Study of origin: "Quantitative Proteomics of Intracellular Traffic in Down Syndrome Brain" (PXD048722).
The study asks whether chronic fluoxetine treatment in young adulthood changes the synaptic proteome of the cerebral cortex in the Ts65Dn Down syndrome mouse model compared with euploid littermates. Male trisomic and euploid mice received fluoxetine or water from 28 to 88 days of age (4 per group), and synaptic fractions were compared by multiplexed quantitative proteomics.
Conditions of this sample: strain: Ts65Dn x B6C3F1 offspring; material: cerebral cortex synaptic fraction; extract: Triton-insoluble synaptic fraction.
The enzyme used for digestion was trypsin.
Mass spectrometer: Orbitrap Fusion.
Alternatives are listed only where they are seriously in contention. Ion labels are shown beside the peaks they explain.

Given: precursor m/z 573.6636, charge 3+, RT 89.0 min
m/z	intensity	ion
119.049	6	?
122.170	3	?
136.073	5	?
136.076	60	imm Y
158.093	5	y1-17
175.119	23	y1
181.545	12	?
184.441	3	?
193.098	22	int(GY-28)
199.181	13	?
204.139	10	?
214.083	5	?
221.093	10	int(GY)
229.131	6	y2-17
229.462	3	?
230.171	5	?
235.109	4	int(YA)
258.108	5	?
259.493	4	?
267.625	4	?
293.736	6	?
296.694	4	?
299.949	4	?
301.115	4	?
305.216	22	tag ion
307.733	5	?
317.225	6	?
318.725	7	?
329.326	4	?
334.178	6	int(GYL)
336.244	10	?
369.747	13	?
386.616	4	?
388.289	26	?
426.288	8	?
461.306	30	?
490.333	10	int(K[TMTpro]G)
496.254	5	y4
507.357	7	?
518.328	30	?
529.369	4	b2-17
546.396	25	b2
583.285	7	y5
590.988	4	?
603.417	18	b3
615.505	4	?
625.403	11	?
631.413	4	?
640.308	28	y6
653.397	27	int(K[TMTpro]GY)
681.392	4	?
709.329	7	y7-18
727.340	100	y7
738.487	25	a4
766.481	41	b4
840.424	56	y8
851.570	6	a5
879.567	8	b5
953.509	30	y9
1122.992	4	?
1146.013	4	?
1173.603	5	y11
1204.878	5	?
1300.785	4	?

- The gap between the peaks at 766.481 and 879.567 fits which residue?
  Observed difference: 113.086. Matching residue: leucine or isoleucine (L/I). Residue mass: 113.084.

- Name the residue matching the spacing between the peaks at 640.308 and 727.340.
  Peak-to-peak difference 87.032; matches serine (S), residue mass 87.032.

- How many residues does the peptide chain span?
  Length: 13 residues.

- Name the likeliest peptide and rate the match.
  1. LK[TMTpro]GYLISGSSYAR | 99%

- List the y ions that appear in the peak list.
  y1, y4, y5, y6, y7, y8, y9 and y11.

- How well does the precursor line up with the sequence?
  The theoretical value, m/z 573.6635, yields a relative error of +0.1 ppm.